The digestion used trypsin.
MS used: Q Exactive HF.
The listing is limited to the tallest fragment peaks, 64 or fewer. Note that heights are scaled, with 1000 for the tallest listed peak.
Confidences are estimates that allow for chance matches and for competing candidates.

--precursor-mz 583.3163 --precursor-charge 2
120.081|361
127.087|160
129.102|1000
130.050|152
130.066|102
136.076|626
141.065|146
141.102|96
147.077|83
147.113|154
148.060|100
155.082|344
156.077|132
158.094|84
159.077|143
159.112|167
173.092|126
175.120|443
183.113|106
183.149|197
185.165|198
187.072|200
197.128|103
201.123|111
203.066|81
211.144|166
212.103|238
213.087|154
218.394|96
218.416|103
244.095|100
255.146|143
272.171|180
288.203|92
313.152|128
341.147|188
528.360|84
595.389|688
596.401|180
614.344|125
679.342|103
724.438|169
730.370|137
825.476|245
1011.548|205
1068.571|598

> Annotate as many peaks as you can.
175.120 is y1+ +R, 272.171 is y2+ +P, 595.389 is y5+ +PLL, 724.438 is y6+ +E, 825.476 is y7+ +T, 1011.548 is y9+ +GE, 1068.571 is y10+ +G, 155.082 is b2+ +PG, 212.103 is b3+ +G, 341.147 is b4+ +E, 158.094 is y1-NH3+, 255.146 is y2-NH3+, 127.087 is a2+, 313.152 is a4+, 244.095 is internal-GGE

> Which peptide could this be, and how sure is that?
PGGETEPLLPR
Conf.: firm, 99%

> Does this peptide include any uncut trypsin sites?
The peptide contains none.